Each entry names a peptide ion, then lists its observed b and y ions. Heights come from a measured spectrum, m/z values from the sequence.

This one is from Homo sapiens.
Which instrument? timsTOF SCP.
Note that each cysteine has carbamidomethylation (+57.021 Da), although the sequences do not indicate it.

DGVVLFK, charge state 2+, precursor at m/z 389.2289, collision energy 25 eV
294.181,68%[y2] 371.193,32%[b4] 407.265,61%[y3]
506.334,100%[y4] 605.402,38%[y5] 662.424,68%[y6]

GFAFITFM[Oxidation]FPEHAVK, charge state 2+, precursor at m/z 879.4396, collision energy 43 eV
276.134,100%[b3] 317.218,63%[y3] 423.203,100%[b4]
454.277,62%[y4] 536.287,82%[b5] 583.320,71%[y5]
680.373,22%[y6] 784.403,80%[b7] 827.441,42%[y7]
974.476,11%[y8] 1121.545,90%[y9] 1222.593,31%[y10]

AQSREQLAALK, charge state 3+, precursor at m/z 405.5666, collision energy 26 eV
260.197,39%[y2] 331.234,50%[y3] 402.271,74%[y4]
407.214,36%[b7(2+)] 442.733,50%[b8(2+)] 443.236,34%[b4]
464.782,53%[y8(2+)] 508.298,100%[y9(2+)] 515.355,50%[y5]
572.279,28%[b5] 572.328,56%[y10(2+)] 700.337,40%[b6]
813.421,35%[b7] 884.458,33%[b8] 955.496,38%[b9]

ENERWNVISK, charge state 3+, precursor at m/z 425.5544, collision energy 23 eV
234.145,98%[y2] 347.229,77%[y3] 373.713,84%[y6(2+)]
446.297,79%[y4] 451.764,72%[y7(2+)] 516.285,100%[y8(2+)]
529.237,65%[b4] 560.340,70%[y5] 573.307,78%[y9(2+)]
746.420,54%[y6]

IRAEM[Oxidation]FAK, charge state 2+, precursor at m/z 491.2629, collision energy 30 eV
270.192,42%[b2] 341.230,40%[b3] 365.218,29%[y3]
470.272,100%[b4] 512.254,21%[y4] 617.308,60%[b5]
641.296,31%[y5] 712.333,51%[y6] 764.376,45%[b6]
835.413,37%[b7]

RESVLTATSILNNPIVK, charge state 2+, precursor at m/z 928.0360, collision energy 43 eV
456.318,42%[y4] 472.251,92%[b4] 585.336,100%[b5]
686.383,21%[b6] 757.420,81%[b7] 797.488,87%[y7]
910.572,67%[y8] 1058.584,65%[b10]

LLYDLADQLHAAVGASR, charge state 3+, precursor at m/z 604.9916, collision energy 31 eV
390.210,33%[y4] 441.251,46%[y9(2+)] 489.278,33%[y5]
505.266,23%[b4] 560.315,28%[y6] 562.794,59%[y11(2+)]
598.313,18%[y12(2+)] 618.350,29%[b5] 631.352,23%[y7]
654.855,35%[y13(2+)] 712.368,21%[y14(2+)] 712.383,42%[b13(2+)]
768.411,33%[y8] 793.900,100%[y15(2+)] 850.442,8%[y16(2+)]
881.495,21%[y9] 1009.554,32%[y10] 1124.581,15%[y11]
1195.618,18%[y12]

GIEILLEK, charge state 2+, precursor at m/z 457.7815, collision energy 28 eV
276.155,65%[y2] 300.155,42%[b3] 389.239,42%[y3]
502.324,93%[y4] 615.408,100%[y5] 744.450,48%[y6]

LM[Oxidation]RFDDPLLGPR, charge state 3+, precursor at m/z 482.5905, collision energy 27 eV
326.711,45%[y6(2+)] 329.193,41%[y3] 397.679,35%[b6(2+)]
442.277,100%[y4] 502.747,40%[b8(2+)] 555.361,18%[y5]
652.414,43%[y6] 666.840,27%[y11(2+)] 679.323,17%[b5]
767.441,28%[y7] 794.350,18%[b6] 891.403,13%[b7]
1004.487,12%[b8]

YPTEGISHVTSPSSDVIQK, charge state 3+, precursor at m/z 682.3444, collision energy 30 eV
275.171,34%[y2] 362.171,5%[b3] 437.237,92%[y8(2+)]
443.209,100%[b8(2+)] 487.324,29%[y4] 491.214,48%[b4]
492.743,58%[b9(2+)] 543.267,80%[b10(2+)] 580.812,52%[y11(2+)]
586.783,81%[b11(2+)] 689.383,13%[y6] 692.857,69%[y13(2+)]
722.341,34%[b14(2+)] 748.351,19%[b7] 776.415,45%[y7]
842.431,52%[y16(2+)] 873.468,60%[y8] 885.410,30%[b8]
885.931,39%[b17(2+)] 892.955,14%[y17(2+)] 941.481,43%[y18(2+)]
960.500,34%[y9] 1061.547,55%[y10] 1085.526,17%[b10]
1160.616,13%[y11]

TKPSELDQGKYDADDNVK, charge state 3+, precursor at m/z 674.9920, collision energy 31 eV
360.224,96%[y3] 475.251,100%[y4] 543.277,38%[b5]
774.862,68%[b14(2+)] 776.342,62%[y7] 848.887,93%[y15(2+)]
897.413,74%[y16(2+)]